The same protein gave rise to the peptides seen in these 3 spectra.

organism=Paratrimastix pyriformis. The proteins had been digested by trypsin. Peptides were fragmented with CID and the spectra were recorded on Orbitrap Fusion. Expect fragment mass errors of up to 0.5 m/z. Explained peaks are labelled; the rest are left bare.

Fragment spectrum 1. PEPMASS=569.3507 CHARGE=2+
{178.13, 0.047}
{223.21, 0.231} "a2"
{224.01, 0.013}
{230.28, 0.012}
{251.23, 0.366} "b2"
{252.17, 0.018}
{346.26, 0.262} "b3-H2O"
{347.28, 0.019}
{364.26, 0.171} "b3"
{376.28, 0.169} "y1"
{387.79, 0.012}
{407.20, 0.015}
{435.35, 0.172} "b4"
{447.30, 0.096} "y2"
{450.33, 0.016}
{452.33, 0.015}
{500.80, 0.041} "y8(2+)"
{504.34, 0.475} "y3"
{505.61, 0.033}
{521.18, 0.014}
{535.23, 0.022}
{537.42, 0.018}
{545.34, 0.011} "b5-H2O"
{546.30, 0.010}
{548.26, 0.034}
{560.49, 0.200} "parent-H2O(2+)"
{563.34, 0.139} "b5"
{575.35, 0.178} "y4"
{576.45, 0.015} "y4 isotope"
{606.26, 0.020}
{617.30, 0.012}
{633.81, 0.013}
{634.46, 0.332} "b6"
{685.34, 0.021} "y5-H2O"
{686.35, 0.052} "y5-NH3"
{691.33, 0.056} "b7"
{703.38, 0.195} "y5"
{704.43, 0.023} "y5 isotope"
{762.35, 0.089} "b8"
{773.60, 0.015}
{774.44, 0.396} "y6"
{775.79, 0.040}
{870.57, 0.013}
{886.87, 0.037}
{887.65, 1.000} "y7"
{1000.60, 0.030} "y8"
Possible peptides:
1) HIIAQAGAK(tmt): 0.99

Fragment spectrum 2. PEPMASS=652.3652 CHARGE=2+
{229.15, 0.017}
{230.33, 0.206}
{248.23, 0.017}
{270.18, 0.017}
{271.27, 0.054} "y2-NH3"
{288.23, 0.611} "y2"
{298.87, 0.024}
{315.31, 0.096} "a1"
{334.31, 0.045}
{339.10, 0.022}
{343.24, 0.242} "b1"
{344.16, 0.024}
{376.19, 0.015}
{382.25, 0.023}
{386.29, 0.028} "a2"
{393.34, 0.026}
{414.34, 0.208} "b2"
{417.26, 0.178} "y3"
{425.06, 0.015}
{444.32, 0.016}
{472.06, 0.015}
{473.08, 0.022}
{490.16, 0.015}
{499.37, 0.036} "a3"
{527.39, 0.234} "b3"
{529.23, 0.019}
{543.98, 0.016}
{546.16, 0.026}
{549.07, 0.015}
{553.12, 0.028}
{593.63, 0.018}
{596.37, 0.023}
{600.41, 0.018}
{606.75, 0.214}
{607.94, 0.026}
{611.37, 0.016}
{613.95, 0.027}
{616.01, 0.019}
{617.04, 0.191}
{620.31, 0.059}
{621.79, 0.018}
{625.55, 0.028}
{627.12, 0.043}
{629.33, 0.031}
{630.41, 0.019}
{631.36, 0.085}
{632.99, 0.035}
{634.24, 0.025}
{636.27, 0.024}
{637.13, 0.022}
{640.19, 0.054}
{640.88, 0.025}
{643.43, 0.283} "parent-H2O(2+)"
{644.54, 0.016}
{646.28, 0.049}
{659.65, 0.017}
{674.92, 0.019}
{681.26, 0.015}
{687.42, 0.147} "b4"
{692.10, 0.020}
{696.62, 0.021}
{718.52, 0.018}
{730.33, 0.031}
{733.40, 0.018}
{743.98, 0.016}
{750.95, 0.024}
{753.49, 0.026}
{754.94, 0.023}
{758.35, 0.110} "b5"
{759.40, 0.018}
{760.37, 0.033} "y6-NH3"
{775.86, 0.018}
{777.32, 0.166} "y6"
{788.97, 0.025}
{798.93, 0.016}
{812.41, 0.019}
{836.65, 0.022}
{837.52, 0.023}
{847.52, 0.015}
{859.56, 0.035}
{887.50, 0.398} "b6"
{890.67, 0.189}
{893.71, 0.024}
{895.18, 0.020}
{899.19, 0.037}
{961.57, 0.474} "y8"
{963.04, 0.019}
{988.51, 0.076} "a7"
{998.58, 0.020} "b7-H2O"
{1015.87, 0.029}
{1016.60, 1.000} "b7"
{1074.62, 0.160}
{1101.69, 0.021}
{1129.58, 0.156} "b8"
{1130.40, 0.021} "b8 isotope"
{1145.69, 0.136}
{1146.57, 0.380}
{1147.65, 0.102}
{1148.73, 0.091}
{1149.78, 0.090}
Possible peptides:
1) (tmt)-LAIC(cam)AEELR: 0.99

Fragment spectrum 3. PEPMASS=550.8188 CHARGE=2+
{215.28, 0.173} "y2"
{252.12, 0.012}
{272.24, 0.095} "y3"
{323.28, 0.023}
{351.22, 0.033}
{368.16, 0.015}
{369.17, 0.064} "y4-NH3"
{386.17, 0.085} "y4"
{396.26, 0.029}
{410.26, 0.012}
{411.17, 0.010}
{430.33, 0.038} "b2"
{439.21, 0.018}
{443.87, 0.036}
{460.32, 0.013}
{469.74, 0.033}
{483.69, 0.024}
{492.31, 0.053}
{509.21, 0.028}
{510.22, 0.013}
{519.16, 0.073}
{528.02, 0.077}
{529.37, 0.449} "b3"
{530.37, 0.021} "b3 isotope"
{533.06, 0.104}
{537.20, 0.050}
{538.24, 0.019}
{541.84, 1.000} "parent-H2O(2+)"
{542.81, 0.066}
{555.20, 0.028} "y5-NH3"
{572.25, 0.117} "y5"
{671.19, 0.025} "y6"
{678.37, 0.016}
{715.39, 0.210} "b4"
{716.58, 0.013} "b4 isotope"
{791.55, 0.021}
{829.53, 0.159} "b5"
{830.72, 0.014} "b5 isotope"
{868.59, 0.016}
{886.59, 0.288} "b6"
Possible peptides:
1) (tmt)-TVVWNGPV: 0.99

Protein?
Phosphoglycerate kinase (PGK, A0SNX2).

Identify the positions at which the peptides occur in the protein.
HIIAQAGAK (46-54), LAICAEELR (74-82), TVVWNGPV (316-323).

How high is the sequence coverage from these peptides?
The peptides include 26 of the 401 residues of the protein (6%).